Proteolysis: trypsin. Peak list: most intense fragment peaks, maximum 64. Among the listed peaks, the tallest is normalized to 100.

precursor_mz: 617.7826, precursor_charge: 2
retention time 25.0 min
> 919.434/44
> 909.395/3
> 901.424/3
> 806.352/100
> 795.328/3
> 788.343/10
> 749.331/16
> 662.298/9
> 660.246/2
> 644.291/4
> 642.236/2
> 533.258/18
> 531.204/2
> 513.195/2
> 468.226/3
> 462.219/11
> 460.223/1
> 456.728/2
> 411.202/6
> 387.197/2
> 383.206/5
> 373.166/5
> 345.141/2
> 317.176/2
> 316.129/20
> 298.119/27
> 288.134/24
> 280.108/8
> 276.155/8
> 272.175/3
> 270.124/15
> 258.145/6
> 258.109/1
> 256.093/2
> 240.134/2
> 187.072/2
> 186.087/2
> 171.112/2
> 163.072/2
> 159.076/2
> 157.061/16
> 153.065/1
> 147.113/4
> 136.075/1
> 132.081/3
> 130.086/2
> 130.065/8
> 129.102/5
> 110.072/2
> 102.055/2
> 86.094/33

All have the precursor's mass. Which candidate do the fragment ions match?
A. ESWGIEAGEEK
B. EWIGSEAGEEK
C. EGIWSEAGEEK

EWIGSEAGEEK, option B. Matches among the b and y ions: 5 for A, 10 for B and 7 for C.

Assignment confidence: 0.99
Fragment annotation: 102.055 -> a(1)+, 129.102 -> y(1)-H2O+, 130.086 -> y(1)-NH3+, 147.113 -> y(1)+, 159.076 -> internal-GE-CO, 171.112 -> internal-IG, 187.072 -> internal-GE, 258.109 -> internal-EAG, 258.145 -> y(2)-H2O+, 276.155 -> y(2)+, 288.134 -> a(2)+, 298.119 -> b(2)-H2O+, 316.129 -> b(2)+, 345.141 -> internal-GSEA, 411.202 -> b(3)-H2O+, 460.223 -> y(9)++, 462.219 -> y(4)+, 468.226 -> b(4)-H2O+, 533.258 -> y(5)+, 644.291 -> y(6)-H2O+, 662.298 -> y(6)+, 749.331 -> y(7)+, 788.343 -> y(8)-H2O+, 806.352 -> y(8)+, 901.424 -> y(9)-H2O+, 919.434 -> y(9)+